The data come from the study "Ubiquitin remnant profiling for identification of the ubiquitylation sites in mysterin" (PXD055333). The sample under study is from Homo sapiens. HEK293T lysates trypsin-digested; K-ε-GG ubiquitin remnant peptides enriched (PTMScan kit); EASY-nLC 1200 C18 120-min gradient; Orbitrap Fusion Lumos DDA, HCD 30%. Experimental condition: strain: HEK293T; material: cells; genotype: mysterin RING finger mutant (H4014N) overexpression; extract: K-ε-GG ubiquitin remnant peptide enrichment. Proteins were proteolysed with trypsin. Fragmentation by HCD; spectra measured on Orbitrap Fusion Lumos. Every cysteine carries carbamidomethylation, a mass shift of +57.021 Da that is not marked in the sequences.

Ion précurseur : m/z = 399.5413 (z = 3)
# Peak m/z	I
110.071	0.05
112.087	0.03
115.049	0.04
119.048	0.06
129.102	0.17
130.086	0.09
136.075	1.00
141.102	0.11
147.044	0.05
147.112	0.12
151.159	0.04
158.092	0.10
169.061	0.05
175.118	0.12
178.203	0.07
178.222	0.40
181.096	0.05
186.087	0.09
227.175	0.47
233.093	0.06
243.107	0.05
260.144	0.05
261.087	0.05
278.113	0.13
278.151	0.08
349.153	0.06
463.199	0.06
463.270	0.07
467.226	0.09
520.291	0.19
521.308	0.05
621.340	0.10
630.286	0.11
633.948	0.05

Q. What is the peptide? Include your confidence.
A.
1) YNANLTK(+114.04)MK - 99%

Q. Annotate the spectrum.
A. 147.112 [y1], 278.151 [y2], 520.291 [y3], 621.340 [y4], 278.113 [b2], 349.153 [b3], 463.199 [b4], 129.102 [y1-H2O], 130.086 [y1-NH3], 260.144 [y2-H2O], 261.087 [b2-NH3], 158.092 [int(NA-CO)], 186.087 [int(NA)], 136.075 [Y immonium]

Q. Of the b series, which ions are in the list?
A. b2, b3 and b4.

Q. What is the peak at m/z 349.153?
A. The identity of the m/z 349.153 peak is b3: the first 3 residues (YNA), charge 1+.

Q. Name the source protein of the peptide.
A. Inhibitor of nuclear factor kappa-B kinase subunit alpha (CHUK, O15111), residues 458 to 466.